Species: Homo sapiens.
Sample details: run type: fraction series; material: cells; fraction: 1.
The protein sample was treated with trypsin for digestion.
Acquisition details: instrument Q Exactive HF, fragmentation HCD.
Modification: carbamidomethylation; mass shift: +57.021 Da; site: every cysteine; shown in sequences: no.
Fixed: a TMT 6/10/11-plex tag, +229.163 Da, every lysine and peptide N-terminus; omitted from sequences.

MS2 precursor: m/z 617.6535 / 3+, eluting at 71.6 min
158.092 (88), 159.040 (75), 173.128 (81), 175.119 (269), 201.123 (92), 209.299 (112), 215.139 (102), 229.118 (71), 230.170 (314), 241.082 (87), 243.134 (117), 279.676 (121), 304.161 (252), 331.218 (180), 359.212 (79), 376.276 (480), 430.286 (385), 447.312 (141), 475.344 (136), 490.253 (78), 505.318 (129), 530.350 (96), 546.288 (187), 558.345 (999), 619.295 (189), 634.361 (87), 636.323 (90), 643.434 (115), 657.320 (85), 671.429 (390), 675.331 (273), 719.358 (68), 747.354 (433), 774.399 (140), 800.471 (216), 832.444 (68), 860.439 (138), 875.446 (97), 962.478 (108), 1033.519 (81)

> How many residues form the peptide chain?
The peptide is 11 residues long.

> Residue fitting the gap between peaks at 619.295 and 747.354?
Peak-to-peak difference 128.059; matches glutamine (Q), residue mass 128.059.

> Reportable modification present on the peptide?
No modifications to list.

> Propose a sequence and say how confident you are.
  EMEQIVEEEEK, probability 99%

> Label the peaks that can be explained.
- y1, 376.28
- b4, 747.35
- whole tag, 230.17
- b3, 619.30
- a1, 331.22
- b5, 860.44
- y2, 505.32
- y3, 634.36
- b1, 359.21
- b2, 490.25
- a4, 719.36
- a5, 832.44